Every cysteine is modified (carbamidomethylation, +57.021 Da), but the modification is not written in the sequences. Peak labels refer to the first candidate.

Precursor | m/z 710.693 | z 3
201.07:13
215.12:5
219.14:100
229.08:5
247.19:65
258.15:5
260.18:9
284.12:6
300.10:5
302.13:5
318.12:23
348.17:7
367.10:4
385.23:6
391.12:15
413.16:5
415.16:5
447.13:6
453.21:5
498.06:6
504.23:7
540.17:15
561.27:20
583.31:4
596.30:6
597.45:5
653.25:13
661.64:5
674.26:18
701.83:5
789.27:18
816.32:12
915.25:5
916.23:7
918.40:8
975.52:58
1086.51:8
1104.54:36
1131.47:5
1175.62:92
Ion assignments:
453.21 → y3 +YDR
540.17 → y4 +S
653.25 → y5 +L
816.32 → y6 +Y
1131.47 → y9 +SEV
215.12 → b2 +TL
302.13 → b3 +S
1086.51 → b11
284.12 → b3-H2O
385.23 → b4-H2O
Peptide candidates:
1. TLSTLPEGTVSEVYLSYDR, strong, 90%
PTMs: none
Elemental formula: C94H148N22O34
Cleavages seen: 8 of 18
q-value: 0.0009
Protein's organism: Bacillus subtilis

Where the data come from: The sample material stems from Bacillus subtilis subsp. subtilis NCIB 3610 = ATCC 6051 = DSM 10. The sample: strain: NCIB 3610; material: pellicle biofilm cells; time: 28 h. Protein digestion was performed with trypsin. Peptides were fragmented with HCD. Fragment tolerance: 0.5 m/z.